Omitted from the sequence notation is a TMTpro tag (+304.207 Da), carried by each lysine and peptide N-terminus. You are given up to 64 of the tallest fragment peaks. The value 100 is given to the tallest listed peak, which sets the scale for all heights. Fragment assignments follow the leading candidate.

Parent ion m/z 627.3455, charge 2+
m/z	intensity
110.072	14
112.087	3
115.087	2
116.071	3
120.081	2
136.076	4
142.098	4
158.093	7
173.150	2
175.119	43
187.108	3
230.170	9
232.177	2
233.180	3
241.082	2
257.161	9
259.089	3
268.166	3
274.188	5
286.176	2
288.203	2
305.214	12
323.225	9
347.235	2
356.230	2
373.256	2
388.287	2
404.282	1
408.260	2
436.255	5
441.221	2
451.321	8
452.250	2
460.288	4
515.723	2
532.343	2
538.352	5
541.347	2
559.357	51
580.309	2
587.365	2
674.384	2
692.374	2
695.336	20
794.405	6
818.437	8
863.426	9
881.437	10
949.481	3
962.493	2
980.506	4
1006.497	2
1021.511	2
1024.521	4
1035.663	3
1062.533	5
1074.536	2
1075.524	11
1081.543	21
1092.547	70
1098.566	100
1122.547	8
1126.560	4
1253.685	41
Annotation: y1 +R 175.119, y2 +V 274.188, y3 +V 373.256, y4 +S 460.288, y5 +V 559.357, y6 +D 674.384, y8 +GS 818.437, b1 +M 436.255, b3 +GS 580.309, b4 +D 695.336, b5 +V 794.405, b6 +S 881.437, b7 +V 980.506, y1-17 158.093, y2-17 257.161, y3-17 356.230, y5-18 541.347, b6-18 863.426, b7-18 962.493, a1 408.260, precursor 1253.685, int. VSV-18 268.166, int. VSV 286.176, immonium R-17 112.087, tag ion 305.214
Best candidate: MGSDVSVVR (prob. 0.99)
Modifications: only the fixed ones
Chemical formula: C46[13C]7H93N13[15N]2O17S
Theoretical neutral mass: 1252.6770 Da
Mass error: -0.5 ppm
Organism: Homo sapiens

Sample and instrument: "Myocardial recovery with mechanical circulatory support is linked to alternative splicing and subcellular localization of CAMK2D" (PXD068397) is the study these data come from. Species sampled: Homo sapiens. Proteolysis was carried out with trypsin. Instrument = Q Exactive HF-X. Multiply charged fragments may be listed at their singly charged m/z, since the data were charge-deconvoluted.